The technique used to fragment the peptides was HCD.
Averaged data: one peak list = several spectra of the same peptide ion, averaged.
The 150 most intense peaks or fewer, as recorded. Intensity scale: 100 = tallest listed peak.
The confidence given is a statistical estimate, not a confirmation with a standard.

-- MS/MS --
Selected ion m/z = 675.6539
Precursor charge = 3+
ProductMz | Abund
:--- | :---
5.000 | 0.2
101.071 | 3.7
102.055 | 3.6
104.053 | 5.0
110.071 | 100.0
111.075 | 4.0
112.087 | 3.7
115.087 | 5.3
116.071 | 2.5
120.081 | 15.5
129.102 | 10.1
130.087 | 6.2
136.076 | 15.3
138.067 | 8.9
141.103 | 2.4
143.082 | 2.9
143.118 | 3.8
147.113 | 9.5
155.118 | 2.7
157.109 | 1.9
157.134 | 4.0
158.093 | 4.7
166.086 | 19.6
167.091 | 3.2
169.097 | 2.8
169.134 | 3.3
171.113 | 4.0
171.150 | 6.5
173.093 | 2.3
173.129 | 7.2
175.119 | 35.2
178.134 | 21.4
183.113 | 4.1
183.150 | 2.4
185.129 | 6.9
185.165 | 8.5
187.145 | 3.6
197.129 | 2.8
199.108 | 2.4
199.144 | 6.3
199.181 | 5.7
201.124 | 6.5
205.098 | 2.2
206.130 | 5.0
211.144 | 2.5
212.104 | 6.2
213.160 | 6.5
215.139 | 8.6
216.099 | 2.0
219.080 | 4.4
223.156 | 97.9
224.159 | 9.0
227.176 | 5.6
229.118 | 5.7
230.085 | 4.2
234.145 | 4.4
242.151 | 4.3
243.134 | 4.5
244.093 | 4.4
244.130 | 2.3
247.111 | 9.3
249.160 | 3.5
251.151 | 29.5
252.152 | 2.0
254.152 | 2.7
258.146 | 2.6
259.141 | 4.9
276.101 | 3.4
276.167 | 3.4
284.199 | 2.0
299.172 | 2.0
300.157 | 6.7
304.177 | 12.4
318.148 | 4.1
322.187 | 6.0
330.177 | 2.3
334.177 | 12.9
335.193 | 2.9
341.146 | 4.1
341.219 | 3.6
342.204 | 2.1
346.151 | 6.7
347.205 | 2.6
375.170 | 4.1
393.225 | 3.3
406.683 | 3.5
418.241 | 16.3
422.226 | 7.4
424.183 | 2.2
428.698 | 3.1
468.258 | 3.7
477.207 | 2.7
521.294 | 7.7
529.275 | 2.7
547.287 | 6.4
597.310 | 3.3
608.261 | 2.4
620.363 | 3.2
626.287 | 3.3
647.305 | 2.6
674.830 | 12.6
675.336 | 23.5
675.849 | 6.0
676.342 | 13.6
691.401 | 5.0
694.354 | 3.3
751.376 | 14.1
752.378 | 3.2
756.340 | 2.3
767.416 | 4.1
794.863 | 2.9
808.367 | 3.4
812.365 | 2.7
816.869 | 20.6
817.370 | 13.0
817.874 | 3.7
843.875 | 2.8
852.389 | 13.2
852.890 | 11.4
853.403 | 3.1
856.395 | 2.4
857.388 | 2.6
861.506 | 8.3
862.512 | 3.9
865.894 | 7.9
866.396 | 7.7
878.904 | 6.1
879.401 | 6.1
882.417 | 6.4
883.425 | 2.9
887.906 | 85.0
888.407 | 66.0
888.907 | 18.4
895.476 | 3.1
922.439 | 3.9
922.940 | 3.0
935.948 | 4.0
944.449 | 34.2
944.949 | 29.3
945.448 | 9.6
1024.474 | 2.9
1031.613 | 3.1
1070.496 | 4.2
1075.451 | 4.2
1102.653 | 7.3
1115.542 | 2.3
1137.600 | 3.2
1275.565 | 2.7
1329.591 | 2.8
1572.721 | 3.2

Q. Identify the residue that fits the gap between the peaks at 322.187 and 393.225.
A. Spacing 71.038 -> alanine (A), residue mass 71.037.

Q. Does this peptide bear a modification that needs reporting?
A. Yes, it has a sodium ion in place of a proton on E7.

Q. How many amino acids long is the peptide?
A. Number of residues: 19.

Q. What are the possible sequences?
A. HIAAPNETVSTMGFEAATR and a sodium ion in place of a proton (+21.982 Da), position not fixed by the fragments (0.99)

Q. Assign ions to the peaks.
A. imm E = 102.055; imm M = 104.053; imm H = 110.071; imm H iso1 = 111.075; imm R-NH3 = 112.087; internal AA-CO = 115.087; imm F = 120.081; internal AP-CO = 141.103; internal AA = 143.082; y1-H2O = 157.109; internal IA-CO = 157.134; y1-NH3 = 158.093; internal AP = 169.097; internal AT = 173.093; internal TV-CO = 173.129; y1 = 175.119; internal TV-H2O = 183.113; internal IA = 185.129; internal TV = 201.124; internal GF = 205.098; internal PN = 212.104; a2 = 223.156; a2 iso1 = 224.159; internal AAT = 244.130; b2 = 251.151; b2 iso1 = 252.152; y2-NH3 = 259.141; y2 = 276.167; b3-H2O = 304.177; b3 = 322.187; y3-NH3 = 330.177; y3 = 347.205; b4 = 393.225; y4 = 418.241; b8++ = 428.698; y5-H2O = 529.275; y5 = 547.287; y6 = 694.354; y7 = 751.376; y7 iso1 = 752.378; y15++ = 816.869; y15++ iso1 = 817.370; y15++ iso2 = 817.874; y16-NH3++ = 843.875; y16++ = 852.389; y16++ iso1 = 852.890; y16++ iso2 = 853.403; b8 = 856.395; b8 iso1 = 857.388; y17-H2O++ = 878.904; y17-H2O++ iso1 = 879.401; y8 = 882.417; y8 iso1 = 883.425; y17++ = 887.906; y17++ iso1 = 888.407; y17++ iso2 = 888.907; y18++ = 944.449; y18++ iso1 = 944.949; y18++ iso2 = 945.448; b10-H2O = 1024.474; y10 = 1070.496

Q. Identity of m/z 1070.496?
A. m/z 1070.496: y10, the last 10 residues (STMGFEAATR), charge 1+.